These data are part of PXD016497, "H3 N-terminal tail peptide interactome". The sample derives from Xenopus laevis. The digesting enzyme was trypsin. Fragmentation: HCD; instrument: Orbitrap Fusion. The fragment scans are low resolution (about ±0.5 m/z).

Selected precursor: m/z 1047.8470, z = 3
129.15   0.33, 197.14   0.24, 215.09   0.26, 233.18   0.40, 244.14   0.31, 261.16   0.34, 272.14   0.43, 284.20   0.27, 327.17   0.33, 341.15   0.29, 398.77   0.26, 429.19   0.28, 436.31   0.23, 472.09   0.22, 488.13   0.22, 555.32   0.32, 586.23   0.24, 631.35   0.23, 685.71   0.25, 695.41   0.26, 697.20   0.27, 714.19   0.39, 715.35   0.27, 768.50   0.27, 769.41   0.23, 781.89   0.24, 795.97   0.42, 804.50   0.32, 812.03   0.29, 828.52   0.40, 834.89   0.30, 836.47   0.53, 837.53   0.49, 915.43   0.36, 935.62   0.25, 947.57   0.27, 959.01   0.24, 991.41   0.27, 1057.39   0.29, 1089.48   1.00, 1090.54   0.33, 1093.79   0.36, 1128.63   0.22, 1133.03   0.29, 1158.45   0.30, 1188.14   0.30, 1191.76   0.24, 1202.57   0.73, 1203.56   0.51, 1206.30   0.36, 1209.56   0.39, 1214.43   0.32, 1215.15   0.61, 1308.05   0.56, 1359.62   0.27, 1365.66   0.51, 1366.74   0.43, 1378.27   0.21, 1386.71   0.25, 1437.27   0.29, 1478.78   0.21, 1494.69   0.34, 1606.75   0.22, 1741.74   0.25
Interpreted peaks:
m/z 129.15: a2 or y1-H2O
m/z 215.09: b5++
m/z 244.14: b3
m/z 284.20: y2
m/z 429.19: b5
m/z 472.09: y4
m/z 586.23: y5
m/z 685.71: b14-H2O++
m/z 697.20: b8-NH3 or y6-H2O
m/z 714.19: b8
m/z 715.35: y6
m/z 768.50: b15++
m/z 828.52: y7
m/z 915.43: y8
m/z 959.01: y16++
m/z 1089.48: y10
m/z 1090.54: y10 isotope
m/z 1202.57: y11
m/z 1203.56: y11 isotope
m/z 1214.43: y21++ or b23++
m/z 1308.05: y23++
m/z 1365.66: y12
m/z 1366.74: y12 isotope
m/z 1606.75: y14
Best match: VGSQGVDAPAQTNYFLQYISSSLENSTHK (confidence 0.99)
Modifications: none | Error: +4.5 ppm | Residues the ladder does not order: V1-S3, Q4-G5, D7-A8, P9-N13, Y14-F15, L16-Q17, S26-T27, H28-K29